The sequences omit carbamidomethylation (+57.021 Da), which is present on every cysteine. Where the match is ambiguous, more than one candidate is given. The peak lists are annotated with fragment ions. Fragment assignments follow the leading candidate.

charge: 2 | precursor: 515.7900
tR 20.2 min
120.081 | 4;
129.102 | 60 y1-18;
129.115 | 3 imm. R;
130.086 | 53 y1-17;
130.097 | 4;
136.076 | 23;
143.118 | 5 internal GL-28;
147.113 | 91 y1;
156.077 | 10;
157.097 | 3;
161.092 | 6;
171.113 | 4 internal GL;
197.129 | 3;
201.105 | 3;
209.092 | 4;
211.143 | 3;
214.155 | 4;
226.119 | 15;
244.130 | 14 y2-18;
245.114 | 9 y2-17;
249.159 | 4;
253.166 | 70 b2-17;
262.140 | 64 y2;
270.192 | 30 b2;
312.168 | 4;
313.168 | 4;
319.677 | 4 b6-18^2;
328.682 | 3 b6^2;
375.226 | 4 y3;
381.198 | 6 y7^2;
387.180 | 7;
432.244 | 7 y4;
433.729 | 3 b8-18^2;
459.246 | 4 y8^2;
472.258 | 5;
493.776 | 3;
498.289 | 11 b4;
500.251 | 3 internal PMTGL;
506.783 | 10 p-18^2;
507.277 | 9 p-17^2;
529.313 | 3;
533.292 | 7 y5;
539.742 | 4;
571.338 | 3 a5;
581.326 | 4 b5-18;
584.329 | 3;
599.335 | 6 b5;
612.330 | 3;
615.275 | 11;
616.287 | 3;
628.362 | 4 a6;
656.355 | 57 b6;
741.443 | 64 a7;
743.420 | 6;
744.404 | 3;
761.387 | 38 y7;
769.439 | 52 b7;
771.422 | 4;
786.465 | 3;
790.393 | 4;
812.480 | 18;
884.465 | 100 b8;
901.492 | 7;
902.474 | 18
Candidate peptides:
* LRPMTGLDK, probability 0.99
Molecular formula: C44H79N13O13S
Theoretical neutral mass: 1029.5641 Da
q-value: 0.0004
Protein match: RNase adapter protein RapZ (rapZ, P0A896)
Residues: 195-203
Taxon: Escherichia coli
Measured neutral mass: 1029.565 Da
Order taken from the database: P3-M4

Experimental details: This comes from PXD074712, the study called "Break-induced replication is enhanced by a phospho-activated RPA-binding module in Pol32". Organisms in this study: Escherichia coli and Saccharomyces cerevisiae. Experimental condition: material: recombinant Trx-Pol32 RBM (aa 248-264) fusion protein expressed in E. coli; treatment: in vitro kinase reaction with TAP-tagged Cdc7. Digest: trypsin. Instrument: Orbitrap Exploris 480 (fragmentation by HCD).